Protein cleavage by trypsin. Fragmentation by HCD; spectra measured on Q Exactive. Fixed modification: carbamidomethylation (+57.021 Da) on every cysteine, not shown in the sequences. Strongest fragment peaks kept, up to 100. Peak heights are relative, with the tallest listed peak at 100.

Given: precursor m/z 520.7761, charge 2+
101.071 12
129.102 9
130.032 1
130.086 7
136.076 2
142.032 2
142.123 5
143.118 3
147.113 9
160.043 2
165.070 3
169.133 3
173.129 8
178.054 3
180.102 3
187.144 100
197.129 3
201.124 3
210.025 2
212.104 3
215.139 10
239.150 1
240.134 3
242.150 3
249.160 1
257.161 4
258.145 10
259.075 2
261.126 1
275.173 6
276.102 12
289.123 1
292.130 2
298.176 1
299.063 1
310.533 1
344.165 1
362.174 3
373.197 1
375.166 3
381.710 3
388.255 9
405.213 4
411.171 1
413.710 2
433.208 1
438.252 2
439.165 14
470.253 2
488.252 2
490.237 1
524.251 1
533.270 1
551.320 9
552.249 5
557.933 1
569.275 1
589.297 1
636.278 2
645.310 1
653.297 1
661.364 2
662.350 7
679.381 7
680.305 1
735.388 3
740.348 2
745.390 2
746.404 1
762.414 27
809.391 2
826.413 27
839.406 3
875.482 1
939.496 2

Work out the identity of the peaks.
| m/z | ion |
|---|---|
| 147.113 | y1 |
| 275.173 | y2 |
| 388.255 | y3 |
| 551.320 | y4 |
| 679.381 | y5 |
| 826.413 | y6 |
| 413.710 | y6++ |
| 939.496 | y7 |
| 470.253 | y7++ |
| 215.139 | b2 |
| 362.174 | b3 |
| 490.237 | b4 |
| 653.297 | b5 |
| 129.102 | y1-H2O |
| 130.086 | y1-NH3 |
| 257.161 | y2-H2O |
| 258.145 | y2-NH3 |
| 662.350 | y5-NH3 |
| 762.414 | y6-CH4SO |
| 809.391 | y6-NH3 |
| 381.710 | y6-CH4SO++ |
| 438.252 | y7-CH4SO++ |
| 197.129 | b2-H2O |
| 298.176 | b3-CH4SO |
| 344.165 | b3-H2O |
| 589.297 | b5-CH4SO |
| 636.278 | b5-NH3 |
| 187.144 | a2 |
| 242.150 | int. LQ |
| 261.126 | int. IM(ox) |
| 276.102 | int. M(ox)Q |
| 292.130 | int. QY |
| 405.213 | int. QYL |
| 439.165 | int. M(ox)QY |
| 533.270 | int. QYLQ |
| 552.249 | int. IM(ox)QY |
| 101.071 | imm(Q) |
| 136.076 | imm(Y) |

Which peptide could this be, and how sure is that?
* TIM(ox)QYLQK (prob. 99%)

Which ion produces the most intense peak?
The peak at m/z 187.144 is a2: the first 2 residues (TI), charge 1+, minus CO.

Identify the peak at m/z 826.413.
It is y6 at m/z 826.413: the last 6 residues (MQYLQK), charge 1+.

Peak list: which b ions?
b2, b3, b4 and b5.

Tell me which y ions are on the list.
y1, y2, y3, y4, y5, y6 and y7.